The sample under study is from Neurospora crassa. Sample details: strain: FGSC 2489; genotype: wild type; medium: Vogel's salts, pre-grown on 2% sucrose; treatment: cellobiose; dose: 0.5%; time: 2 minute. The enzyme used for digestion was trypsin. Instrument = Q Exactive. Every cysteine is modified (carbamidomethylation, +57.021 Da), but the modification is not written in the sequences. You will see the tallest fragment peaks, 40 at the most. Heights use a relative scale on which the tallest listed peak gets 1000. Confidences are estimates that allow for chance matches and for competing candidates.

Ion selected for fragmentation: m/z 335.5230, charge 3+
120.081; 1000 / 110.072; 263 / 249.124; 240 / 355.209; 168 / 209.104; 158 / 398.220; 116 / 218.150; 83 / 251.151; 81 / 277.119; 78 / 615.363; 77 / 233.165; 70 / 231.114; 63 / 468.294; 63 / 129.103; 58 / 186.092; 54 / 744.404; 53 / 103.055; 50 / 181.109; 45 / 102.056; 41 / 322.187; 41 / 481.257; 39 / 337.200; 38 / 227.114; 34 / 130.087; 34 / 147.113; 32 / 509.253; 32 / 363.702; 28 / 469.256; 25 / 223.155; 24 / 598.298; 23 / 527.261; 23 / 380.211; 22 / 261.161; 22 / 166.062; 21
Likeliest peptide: LFEFLHAK
Probability correct: 0.99
Elemental formula: C50H73N11O11; Mass error: -1.9 ppm; Intensity explained: 89%; Backbone bonds with an ion: 6 of 7; Protein: P-loop containing nucleoside triphosphate hydrolase protein (NCU00102, Q7RYM6); Location: 185-192; Organism: Neurospora crassa; Order taken from the database: L1-F2
Peak annotations: 102.056 [E immonium], 110.072 [H immonium], 120.081 [F immonium], 129.103 [y1-18], 130.087 [y1-17], 147.113 [y1], 181.109 [int. HA-28], 209.104 [int. HA], 218.150 [y2], 223.155 [int. LH-28], 233.165 [a2], 249.124 [int. FE-28], 251.151 [int. LH], 261.161 [b2], 277.119 [int. FE], 322.187 [int. LHA], 337.200 [y3-18], 355.209 [y3], 363.702 [y6-18^2], 398.220 [int. FLH], 468.294 [y4], 469.256 [int. FLHA], 527.261 [int. EFLH], 615.363 [y5], 744.404 [y6]